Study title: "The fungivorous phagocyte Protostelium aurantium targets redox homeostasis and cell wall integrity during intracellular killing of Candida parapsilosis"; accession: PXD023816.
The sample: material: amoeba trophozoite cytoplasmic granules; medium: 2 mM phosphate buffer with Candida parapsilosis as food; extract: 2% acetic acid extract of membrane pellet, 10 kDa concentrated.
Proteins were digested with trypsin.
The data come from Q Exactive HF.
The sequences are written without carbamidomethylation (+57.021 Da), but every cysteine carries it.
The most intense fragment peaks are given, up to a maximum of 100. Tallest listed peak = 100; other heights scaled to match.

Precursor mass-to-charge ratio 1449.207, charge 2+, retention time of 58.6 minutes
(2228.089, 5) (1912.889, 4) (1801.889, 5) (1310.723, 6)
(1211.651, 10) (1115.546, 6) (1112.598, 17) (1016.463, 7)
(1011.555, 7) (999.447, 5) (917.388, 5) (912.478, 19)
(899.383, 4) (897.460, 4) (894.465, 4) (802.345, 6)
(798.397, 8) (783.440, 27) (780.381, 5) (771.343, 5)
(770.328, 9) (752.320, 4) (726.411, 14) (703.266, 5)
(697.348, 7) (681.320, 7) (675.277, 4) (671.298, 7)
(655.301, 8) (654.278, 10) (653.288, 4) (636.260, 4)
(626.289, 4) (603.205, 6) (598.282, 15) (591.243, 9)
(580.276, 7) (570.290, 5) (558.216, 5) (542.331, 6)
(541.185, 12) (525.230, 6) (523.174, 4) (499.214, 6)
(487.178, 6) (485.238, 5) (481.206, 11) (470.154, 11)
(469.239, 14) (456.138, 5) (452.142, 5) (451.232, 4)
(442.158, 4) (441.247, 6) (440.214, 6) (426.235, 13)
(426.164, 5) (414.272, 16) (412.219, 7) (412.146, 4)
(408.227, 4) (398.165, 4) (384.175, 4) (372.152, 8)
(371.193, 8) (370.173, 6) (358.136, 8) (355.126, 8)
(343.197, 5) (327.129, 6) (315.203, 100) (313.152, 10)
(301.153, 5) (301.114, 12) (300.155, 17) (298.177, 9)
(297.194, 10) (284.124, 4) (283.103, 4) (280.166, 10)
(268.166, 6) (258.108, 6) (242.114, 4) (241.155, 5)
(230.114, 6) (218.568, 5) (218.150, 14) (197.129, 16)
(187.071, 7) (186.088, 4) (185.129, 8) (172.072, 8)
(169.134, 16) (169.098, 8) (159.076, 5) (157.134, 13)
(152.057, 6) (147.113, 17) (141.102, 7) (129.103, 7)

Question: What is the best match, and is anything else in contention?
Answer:
1. AIDANGEPVTQGGDDFVVTVEGPSGAVPAK | 0.99

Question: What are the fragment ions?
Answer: [(129.103, "y(1)-H2O"), (141.102, "internal-PA-CO"), (147.113, "y(1)"), (157.134, "a(2)"), (159.076, "internal-DA-CO"), (169.098, "internal-PA"), (169.134, "internal-PV-CO"), (172.072, "internal-NG"), (185.129, "b(2)"), (186.088, "internal-AN"), (187.071, "internal-DA"), (197.129, "internal-PV"), (218.150, "y(2)"), (230.114, "internal-TQ"), (242.114, "internal-GPS"), (268.166, "internal-AVP"), (284.124, "internal-GEP"), (297.194, "y(3)-H2O"), (298.177, "y(3)-NH3"), (300.155, "b(3)"), (301.114, "internal-DAN"), (313.152, "internal-PSGA"), (315.203, "y(3)"), (343.197, "a(4)"), (358.136, "internal-DANG"), (371.193, "b(4)"), (372.152, "internal-ANGE"), (398.165, "internal-NGEP"), (412.219, "internal-PSGAV"), (414.272, "y(4)"), (426.235, "internal-PVTQ"), (485.238, "b(5)"), (525.230, "b(6)-NH3"), (542.331, "y(6)"), (653.288, "b(7)-H2O"), (654.278, "b(7)-NH3"), (671.298, "b(7)"), (726.411, "y(8)"), (783.440, "y(9)"), (894.465, "y(10)-H2O"), (912.478, "y(10)"), (1011.555, "y(11)"), (1112.598, "y(12)"), (1211.651, "y(13)"), (1310.723, "y(14)"), (1801.889, "y(19)")]

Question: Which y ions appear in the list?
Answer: y1, y2, y3, y4, y6, y8, y9, y10, y11, y12, y13, y14 and y19.

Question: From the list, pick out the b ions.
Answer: b2, b3, b4, b5 and b7.

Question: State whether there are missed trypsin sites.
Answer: No missed cleavages.